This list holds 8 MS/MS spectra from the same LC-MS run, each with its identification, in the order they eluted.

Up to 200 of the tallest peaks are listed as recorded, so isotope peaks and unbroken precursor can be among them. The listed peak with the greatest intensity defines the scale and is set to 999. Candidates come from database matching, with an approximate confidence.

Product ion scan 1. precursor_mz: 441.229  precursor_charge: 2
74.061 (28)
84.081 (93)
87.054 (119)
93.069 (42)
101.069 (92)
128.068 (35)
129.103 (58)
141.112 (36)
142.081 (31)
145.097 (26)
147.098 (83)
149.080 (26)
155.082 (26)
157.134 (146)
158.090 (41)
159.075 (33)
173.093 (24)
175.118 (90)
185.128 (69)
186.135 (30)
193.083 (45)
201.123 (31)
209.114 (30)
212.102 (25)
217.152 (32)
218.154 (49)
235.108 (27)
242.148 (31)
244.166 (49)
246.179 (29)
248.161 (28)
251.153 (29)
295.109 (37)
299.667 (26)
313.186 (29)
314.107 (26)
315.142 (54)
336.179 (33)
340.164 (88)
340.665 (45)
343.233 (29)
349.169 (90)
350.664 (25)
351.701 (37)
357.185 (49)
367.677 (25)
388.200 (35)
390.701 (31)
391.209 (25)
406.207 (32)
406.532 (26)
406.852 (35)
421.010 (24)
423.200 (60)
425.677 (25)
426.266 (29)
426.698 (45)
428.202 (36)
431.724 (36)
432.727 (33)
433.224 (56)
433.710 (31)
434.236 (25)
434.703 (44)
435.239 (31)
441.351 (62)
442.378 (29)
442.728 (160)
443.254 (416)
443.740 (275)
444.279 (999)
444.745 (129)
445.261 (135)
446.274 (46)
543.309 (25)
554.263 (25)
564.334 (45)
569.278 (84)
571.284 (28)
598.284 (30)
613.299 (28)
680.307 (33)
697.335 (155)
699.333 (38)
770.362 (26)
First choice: AIQAAHDR, 85%
Marked peaks: imm Q = 101.069 | a2 = 157.134 | y1-NH3 = 158.090 | y1 = 175.118 | b2 = 185.128 | b3 = 313.186 | y6-H2O++ = 340.164 | y6-H2O++ 13C = 340.665 | y6++ = 349.169 | y5 = 569.278 | y6-NH3 = 680.307 | y6 = 697.335

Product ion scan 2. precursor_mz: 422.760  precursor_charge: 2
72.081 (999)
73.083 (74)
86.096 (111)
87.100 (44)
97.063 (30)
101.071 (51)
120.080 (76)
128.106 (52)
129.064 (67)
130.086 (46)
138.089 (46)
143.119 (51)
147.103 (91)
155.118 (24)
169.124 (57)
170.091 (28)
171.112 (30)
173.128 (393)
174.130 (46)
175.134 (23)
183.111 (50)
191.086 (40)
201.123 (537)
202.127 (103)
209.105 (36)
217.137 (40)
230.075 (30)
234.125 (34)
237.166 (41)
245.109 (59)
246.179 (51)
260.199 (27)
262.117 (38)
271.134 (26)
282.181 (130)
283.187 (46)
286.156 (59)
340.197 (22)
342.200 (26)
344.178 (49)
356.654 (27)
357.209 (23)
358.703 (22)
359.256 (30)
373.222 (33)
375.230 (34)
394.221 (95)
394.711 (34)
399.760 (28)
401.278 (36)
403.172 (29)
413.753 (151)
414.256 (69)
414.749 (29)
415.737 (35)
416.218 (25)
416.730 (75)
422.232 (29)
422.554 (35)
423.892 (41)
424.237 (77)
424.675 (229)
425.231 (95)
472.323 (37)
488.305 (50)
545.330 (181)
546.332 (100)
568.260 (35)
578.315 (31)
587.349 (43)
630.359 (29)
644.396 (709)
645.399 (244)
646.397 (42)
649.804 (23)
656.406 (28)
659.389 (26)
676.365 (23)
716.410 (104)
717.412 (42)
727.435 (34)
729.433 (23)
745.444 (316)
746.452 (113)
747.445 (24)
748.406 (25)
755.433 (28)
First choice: VTVGELVK, 99%
Marked peaks: imm V = 72.081 | imm V 13C = 73.083 | imm L/I = 86.096 | y1-NH3 = 130.086 | a2 = 173.128 | a2 13C = 174.130 | b2-H2O = 183.111 | b2 = 201.123 | b2 13C = 202.127 | y2 = 246.179 | b3-H2O = 282.181 | b3-H2O 13C = 283.187 | internal-ELV = 342.200 | b4 = 357.209 | y7++ = 373.222 | parent-H2O++ = 413.753 | parent-H2O++ 13C = 414.256 | y4 = 488.305 | y5 = 545.330 | y5 13C = 546.332 | y6 = 644.396 | y6 13C = 645.399 | y6 13C2 = 646.397 | y7-H2O = 727.435 | y7 = 745.444 | y7 13C = 746.452

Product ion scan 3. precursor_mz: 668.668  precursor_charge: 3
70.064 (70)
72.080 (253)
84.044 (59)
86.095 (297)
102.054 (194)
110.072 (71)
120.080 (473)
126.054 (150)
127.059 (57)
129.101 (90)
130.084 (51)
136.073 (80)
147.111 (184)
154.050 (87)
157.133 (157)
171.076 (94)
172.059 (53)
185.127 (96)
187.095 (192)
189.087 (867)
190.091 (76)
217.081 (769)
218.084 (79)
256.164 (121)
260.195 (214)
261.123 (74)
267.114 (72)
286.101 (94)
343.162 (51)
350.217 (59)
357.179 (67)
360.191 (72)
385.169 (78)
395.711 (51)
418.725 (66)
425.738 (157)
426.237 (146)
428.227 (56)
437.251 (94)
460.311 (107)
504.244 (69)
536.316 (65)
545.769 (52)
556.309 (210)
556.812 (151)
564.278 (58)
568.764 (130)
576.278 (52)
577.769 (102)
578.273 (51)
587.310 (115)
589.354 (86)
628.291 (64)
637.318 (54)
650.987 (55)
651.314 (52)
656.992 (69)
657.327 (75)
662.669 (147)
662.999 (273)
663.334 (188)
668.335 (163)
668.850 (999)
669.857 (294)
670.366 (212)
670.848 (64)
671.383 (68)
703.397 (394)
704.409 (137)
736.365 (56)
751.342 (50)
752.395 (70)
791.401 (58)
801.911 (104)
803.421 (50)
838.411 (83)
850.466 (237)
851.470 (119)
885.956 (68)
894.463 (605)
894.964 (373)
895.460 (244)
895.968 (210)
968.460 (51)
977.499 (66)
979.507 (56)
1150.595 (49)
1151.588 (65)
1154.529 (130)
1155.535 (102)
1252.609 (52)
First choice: SESVLHVTDGEFNETVLK, 99%
Marked peaks: imm V = 72.080 | imm E-H2O = 84.044 | imm L/I = 86.095 | imm E = 102.054 | imm H = 110.072 | imm F = 120.080 | y1-H2O = 129.101 | y1-NH3 = 130.084 | y1 = 147.111 | a2 = 189.087 | a2 13C = 190.091 | b2 = 217.081 | b2 13C = 218.084 | y2 = 260.195 | b3-H2O = 286.101 | internal-VLH = 350.217 | b4-H2O = 385.169 | y7++ = 425.738 | y7++ 13C = 426.237 | internal-SVLH = 437.251 | y4 = 460.311 | b10-H2O++ = 504.244 | b11-H2O++ = 568.764 | y10++ = 576.278 | b11++ = 577.769 | b11++ 13C = 578.273 | y5 = 589.354 | parent-H2O+++ = 662.669 | parent-NH3+++ = 662.999 | parent-NH3+++ 13C = 663.334 | y6 = 703.397 | y13-NH3++ = 736.365 | b7 = 752.395 | y7 = 850.466 | y7 13C = 851.470 | y16-NH3++ = 885.956 | y16++ = 894.463 | y16++ 13C = 894.964 | y16++ 13C2 = 895.460 | y16++ 13C3 = 895.968 | b9 = 968.460 | y8 = 979.507 | b11 = 1154.529 | b11 13C = 1155.535 | y11 = 1252.609

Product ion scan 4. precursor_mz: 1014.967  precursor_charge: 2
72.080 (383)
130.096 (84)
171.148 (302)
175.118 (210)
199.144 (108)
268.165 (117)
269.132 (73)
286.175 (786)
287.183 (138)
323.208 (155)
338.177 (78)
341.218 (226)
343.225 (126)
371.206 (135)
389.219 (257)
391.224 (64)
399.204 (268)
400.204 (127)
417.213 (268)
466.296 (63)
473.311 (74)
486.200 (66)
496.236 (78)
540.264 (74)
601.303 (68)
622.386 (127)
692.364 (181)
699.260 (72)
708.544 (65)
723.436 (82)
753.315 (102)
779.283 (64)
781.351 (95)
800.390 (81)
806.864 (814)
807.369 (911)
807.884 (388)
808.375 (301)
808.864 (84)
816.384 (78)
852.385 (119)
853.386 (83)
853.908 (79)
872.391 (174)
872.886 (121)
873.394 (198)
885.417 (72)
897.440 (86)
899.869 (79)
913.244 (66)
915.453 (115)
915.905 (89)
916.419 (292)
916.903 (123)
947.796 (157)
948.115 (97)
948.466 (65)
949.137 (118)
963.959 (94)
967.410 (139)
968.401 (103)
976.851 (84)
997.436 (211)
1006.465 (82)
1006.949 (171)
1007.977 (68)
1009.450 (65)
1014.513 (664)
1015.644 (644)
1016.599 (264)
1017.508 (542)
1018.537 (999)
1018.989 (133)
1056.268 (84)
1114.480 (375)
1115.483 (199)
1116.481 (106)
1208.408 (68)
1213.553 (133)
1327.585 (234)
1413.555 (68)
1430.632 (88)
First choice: VVSMPSTNVFDAQDEAYR, 99%
Marked peaks: imm V = 72.080 | a2 = 171.148 | y1 = 175.118 | b2 = 199.144 | b3-H2O = 268.165 | b3 = 286.175 | y2 = 338.177 | a4 = 389.219 | b4-H2O = 399.204 | b4-H2O 13C = 400.204 | b4 = 417.213 | b6 = 601.303 | y6 = 781.351 | y14++ = 806.864 | y14++ 13C = 807.369 | b8 = 816.384 | y7 = 852.385 | y7 13C = 853.386 | y15++ = 872.391 | y15++ 13C = 872.886 | y15++ 13C2 = 873.394 | b9-H2O = 897.440 | b9 = 915.453 | y16++ = 915.905 | y8 = 967.410 | parent-NH3++ = 1006.465 | y9 = 1114.480 | y9 13C = 1115.483 | y9 13C2 = 1116.481 | y10 = 1213.553 | y11 = 1327.585

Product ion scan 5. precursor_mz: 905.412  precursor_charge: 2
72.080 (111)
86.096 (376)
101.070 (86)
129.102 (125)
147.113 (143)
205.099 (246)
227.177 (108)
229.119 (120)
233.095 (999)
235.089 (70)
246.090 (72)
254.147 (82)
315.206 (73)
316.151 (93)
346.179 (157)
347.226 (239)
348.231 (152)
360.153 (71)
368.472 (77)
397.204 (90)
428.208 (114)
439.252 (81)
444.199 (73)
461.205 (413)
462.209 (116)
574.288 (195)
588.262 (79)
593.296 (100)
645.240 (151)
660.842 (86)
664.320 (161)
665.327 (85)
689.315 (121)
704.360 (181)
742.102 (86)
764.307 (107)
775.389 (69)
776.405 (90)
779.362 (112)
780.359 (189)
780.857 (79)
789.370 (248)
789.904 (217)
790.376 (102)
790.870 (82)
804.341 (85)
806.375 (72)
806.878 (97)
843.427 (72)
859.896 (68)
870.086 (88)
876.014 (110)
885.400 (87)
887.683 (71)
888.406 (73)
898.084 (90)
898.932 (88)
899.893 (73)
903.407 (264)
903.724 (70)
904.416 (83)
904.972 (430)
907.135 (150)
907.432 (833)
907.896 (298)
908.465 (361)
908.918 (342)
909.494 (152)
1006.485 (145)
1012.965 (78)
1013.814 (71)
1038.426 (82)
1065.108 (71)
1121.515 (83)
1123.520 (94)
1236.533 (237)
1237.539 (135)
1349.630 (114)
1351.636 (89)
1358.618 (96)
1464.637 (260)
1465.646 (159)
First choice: TMLDLDDVQDADMSIK, 99%
Marked peaks: imm V = 72.080 | imm L/I = 86.096 | imm Q = 101.070 | y1-H2O = 129.102 | y1 = 147.113 | a2 = 205.099 | internal-LD = 229.119 | b2 = 233.095 | b3 = 346.179 | y3 = 347.226 | b4 = 461.205 | b4 13C = 462.209 | b5 = 574.288 | y5 = 593.296 | b6 = 689.315 | y7 = 779.362 | y14-H2O++ = 780.359 | y14-H2O++ 13C = 780.857 | y14++ = 789.370 | b7 = 804.341 | b8-H2O = 885.400 | b8 = 903.407 | b8 13C = 904.416 | y9 = 1006.485 | y10 = 1121.515 | y11 = 1236.533 | y11 13C = 1237.539 | y12 = 1349.630 | y13 = 1464.637 | y13 13C = 1465.646

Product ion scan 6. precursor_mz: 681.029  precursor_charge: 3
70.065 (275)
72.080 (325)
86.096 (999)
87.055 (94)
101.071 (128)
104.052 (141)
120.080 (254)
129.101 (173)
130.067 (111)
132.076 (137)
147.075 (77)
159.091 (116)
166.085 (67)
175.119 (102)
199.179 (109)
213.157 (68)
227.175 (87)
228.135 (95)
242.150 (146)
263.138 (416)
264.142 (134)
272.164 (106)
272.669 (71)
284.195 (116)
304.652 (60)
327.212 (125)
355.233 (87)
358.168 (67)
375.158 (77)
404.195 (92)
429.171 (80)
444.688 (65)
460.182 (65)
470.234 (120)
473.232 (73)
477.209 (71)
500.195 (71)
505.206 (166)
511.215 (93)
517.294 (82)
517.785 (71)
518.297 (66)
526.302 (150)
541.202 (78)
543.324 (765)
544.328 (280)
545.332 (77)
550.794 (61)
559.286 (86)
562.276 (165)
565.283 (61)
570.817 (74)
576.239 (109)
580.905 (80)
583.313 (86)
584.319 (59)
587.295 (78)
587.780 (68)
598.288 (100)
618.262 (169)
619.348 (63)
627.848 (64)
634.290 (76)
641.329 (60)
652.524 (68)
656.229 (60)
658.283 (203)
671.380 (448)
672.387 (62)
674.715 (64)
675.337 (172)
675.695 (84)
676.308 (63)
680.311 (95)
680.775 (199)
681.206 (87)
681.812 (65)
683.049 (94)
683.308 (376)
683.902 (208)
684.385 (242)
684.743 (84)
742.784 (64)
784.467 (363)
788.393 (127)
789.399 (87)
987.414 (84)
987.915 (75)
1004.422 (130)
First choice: FDGNAAVILNNQLQPLGTR, 99%
Marked peaks: imm P = 70.065 | imm V = 72.080 | imm L/I = 86.096 | imm N = 87.055 | imm Q = 101.071 | imm F = 120.080 | y1 = 175.119 | internal-IL-CO = 199.179 | internal-IL = 227.175 | internal-LN = 228.135 | internal-QL = 242.150 | y5++ = 272.164 | internal-AVI = 284.195 | internal-AAVI = 355.233 | internal-LNNQ = 470.234 | a5 = 477.209 | b5 = 505.206 | y5-NH3 = 526.302 | y5 = 543.324 | y5 13C = 544.328 | y5 13C2 = 545.332 | y10++ = 570.817 | b6 = 576.239 | b7-NH3 = 658.283 | y6 = 671.380 | y6 13C = 672.387 | y12++ = 683.902 | y7 = 784.467 | b8 = 788.393 | b8 13C = 789.399

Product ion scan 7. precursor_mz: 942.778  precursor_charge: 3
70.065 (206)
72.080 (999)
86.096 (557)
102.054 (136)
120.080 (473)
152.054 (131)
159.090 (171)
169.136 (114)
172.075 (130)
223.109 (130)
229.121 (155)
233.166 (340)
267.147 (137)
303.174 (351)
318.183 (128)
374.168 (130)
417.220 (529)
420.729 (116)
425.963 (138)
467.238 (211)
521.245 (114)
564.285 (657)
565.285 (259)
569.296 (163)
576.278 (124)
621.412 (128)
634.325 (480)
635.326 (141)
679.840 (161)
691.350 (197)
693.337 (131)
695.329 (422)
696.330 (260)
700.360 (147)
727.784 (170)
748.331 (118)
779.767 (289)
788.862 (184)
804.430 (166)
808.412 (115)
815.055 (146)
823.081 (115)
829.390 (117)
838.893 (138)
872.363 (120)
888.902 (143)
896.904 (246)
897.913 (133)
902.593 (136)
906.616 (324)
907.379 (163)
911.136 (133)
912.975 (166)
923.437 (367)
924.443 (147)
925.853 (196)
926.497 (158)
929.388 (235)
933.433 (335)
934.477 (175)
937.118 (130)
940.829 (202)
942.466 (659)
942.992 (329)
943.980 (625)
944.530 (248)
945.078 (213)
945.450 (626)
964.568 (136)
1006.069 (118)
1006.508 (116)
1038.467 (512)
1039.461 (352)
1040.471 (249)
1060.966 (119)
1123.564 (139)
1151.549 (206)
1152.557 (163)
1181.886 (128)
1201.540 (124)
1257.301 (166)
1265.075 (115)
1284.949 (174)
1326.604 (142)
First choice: FLMEIGIETPNDDTVLDDLMFNQR, 99%
Marked peaks: imm P = 70.065 | imm V = 72.080 | imm L/I = 86.096 | imm E = 102.054 | imm F = 120.080 | a2 = 233.166 | y2 = 303.174 | y3 = 417.220 | b4 = 521.245 | y4 = 564.285 | y4 13C = 565.285 | y9++ = 576.278 | b5 = 634.325 | b5 13C = 635.326 | b6 = 691.350 | y5 = 695.329 | y5 13C = 696.330 | b7 = 804.430 | y6 = 808.412 | y15++ = 896.904 | y7 = 923.437 | y7 13C = 924.443 | y8 = 1038.467 | y8 13C = 1039.461 | y8 13C2 = 1040.471 | y9 = 1151.549 | y9 13C = 1152.557

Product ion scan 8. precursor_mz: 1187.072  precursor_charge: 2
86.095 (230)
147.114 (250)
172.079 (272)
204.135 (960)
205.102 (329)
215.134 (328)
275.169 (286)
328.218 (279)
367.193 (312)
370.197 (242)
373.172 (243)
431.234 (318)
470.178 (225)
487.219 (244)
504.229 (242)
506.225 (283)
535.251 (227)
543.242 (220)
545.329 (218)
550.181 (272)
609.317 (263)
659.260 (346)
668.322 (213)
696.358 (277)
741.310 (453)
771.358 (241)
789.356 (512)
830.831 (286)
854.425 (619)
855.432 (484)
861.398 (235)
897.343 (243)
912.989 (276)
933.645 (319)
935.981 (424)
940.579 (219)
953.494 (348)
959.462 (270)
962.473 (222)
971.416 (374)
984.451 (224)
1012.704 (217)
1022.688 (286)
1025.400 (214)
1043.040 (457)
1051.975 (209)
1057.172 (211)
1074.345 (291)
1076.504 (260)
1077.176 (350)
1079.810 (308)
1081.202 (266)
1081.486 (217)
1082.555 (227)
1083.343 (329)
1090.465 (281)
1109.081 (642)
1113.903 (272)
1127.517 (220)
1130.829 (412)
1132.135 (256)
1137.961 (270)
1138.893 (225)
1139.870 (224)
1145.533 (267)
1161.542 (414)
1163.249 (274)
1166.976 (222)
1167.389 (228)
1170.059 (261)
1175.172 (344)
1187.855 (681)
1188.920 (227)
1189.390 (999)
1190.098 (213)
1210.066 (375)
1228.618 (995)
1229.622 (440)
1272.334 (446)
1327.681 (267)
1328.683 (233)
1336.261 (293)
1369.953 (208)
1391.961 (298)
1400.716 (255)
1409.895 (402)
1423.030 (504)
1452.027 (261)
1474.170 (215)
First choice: SDSTIGDLADAVFQVGTSELYGK, 99%
Marked peaks: imm L/I = 86.095 | y1 = 147.114 | y2 = 204.135 | y3 = 367.193 | b5 = 504.229 | b6-H2O = 543.242 | y5 = 609.317 | y6 = 696.358 | b8-H2O = 771.358 | b8 = 789.356 | y8 = 854.425 | y8 13C = 855.432 | y9 = 953.494 | b12-H2O = 1127.517 | b12 = 1145.533 | y11 = 1228.618 | y11 13C = 1229.622 | y12 = 1327.681 | y12 13C = 1328.683

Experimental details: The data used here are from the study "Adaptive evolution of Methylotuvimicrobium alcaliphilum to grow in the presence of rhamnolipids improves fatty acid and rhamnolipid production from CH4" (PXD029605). The biological source of the sample is Methylotuvimicrobium alcaliphilum 20Z. Experimental condition: material: cells; medium: Pi medium with methane. Peptides were generated by digestion with trypsin. The instrument used was 6550 iFunnel Q-TOF LC/MS.